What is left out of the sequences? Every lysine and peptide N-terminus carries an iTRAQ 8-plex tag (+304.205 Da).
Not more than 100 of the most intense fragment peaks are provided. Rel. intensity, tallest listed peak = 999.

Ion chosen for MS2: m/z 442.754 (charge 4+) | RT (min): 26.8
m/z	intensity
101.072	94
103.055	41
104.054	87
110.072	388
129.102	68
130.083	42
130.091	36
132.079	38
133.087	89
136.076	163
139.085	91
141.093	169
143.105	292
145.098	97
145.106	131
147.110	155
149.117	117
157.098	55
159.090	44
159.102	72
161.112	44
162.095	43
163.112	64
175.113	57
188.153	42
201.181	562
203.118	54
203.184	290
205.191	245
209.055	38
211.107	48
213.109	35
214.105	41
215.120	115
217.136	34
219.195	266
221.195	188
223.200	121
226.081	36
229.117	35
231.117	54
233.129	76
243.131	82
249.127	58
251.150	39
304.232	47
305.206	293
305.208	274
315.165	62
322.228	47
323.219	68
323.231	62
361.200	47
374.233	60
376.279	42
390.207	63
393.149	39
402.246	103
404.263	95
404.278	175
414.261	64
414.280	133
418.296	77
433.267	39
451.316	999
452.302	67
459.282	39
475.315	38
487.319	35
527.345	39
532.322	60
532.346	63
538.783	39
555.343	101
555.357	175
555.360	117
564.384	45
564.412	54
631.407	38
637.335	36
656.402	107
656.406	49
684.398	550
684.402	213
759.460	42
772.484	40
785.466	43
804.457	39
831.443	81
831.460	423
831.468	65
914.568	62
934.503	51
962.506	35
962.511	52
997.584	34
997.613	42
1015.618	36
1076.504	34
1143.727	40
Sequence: HLEFMNQLK
Reliability: confident, 98%
Share of listed intensity explained: 25% | Cleavages seen: 7 of 8 | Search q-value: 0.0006 | Observed mass: 1766.987 Da
Assigned peaks: 451.316: y1; 684.398: b3; 110.072: Imm-H; 555.357: b2; 414.280: a1; 656.402: a3; 101.072: Imm-Q; 104.054: Imm-M; 831.468: b4; 564.412: y2; 538.783: b6^2+; 962.506: b5

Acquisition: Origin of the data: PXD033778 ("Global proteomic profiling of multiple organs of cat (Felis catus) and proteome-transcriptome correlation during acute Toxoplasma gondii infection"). The sample was taken from Felis catus. Recorded for this sample: time: 7 days post-infection. The peptides come from proteins digested with trypsin. Measurements were performed with TripleTOF 5600 as the instrument.